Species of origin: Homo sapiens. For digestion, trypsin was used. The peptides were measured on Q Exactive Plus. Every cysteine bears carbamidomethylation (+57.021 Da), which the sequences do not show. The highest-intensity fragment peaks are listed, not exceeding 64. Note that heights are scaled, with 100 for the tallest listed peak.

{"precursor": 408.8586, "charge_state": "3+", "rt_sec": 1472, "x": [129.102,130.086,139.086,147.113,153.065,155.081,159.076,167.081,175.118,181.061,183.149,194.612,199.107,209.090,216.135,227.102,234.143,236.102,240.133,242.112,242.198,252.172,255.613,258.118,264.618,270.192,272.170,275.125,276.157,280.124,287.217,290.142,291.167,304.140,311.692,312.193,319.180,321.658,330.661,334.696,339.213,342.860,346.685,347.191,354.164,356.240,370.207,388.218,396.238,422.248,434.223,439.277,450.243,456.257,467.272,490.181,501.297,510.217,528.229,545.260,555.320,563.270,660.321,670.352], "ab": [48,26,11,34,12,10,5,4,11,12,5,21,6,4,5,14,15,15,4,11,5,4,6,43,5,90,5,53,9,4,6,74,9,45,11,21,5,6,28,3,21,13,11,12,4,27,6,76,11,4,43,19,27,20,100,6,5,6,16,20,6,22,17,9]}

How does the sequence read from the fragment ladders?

The neutral mass calculated from the precursor m/z 408.8586 and charge 3+ is 1223.554 Da.

y series, reading in from the C-terminus, initial value water plus a proton (19.018):
y1 147.113: +128.095 = K
y2 276.157: +129.044 = E
y3 347.191: +71.034 = A
y4 434.223: +87.032 = S
y5 563.270: +129.047 = E
y6 660.321: +97.051 = P
Whole peptide (MH+) minus the last y ion: 564.24 = unidentified residues

So far the sequence reads [564.24 Da]PESAEK, with masses in place of the unread parts.

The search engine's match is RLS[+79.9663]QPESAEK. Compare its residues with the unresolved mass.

RLS[+79.9663]Q accounts for the 564.24 gap (calc. 564.242).
Whole peptide: calculated 1223.555 Da, measured 1223.554.

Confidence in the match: secure
Identified fragments:
  147.113 y1
  276.157 y2
  347.191 y3
  434.223 y4
  563.270 y5
  660.321 y6
  330.661 y6^2
  270.192 b2
  129.102 y1-H2O
  130.086 y1-NH3
  545.260 y5-H2O
  321.658 y6-H2O^2
  339.213 b3-H3PO4
  467.272 b4-H3PO4
  234.143 b4-H3PO4^2
  242.198 a2